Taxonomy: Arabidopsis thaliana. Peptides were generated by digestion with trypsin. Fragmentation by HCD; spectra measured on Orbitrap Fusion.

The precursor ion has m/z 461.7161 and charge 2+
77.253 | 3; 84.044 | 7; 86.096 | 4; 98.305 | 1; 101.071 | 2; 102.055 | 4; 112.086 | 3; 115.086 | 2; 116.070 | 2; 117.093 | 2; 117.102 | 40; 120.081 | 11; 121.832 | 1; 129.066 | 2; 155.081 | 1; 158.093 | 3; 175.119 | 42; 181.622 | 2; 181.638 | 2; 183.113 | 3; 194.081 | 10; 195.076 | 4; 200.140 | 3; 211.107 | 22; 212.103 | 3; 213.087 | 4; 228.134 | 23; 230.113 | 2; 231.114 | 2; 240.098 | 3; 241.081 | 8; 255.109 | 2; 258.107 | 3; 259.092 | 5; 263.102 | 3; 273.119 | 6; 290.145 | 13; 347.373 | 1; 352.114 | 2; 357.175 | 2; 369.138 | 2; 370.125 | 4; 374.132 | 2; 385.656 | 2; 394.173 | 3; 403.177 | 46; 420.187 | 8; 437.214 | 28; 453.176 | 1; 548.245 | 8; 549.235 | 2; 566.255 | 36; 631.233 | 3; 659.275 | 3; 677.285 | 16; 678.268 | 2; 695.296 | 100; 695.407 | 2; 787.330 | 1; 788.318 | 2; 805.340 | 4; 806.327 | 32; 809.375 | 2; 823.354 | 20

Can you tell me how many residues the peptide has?
It has 7 residues.

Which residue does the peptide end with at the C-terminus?
That is arginine (R).

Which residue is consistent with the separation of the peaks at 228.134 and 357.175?
Observed difference: 129.041. Matching residue: glutamate (E). Residue mass: 129.043.

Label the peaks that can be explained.
imm. E-H2O = 84.044 | imm. Q = 101.071 | imm. E = 102.055 | imm. R-NH3 = 112.086 | imm. F = 120.081 | y1-NH3 = 158.093 | y1 = 175.119 | a2 = 200.140 | b2-NH3 = 211.107 | b2 = 228.134 | internal-QE-CO = 230.113 | internal-QE-H2O = 240.098 | internal-EE-H2O = 241.081 | internal-QE = 258.107 | internal-EE = 259.092 | internal-FD = 263.102 | y2-NH3 = 273.119 | y2 = 290.145 | b3 = 357.175 | y6-H2O^2+ = 403.177 | y3-NH3 = 420.187 | y3 = 437.214 | y4-H2O = 548.245 | y4 = 566.255 | y5-H2O = 677.285 | y5-NH3 = 678.268 | y5 = 695.296 | y6-H2O = 805.340 | y6-NH3 = 806.327 | y6 = 823.354

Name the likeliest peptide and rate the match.
#1 VQEEFDR (99%)

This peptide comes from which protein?
Cytochrome P450 98A3 (CYP98A3, O22203), residues 325 to 331.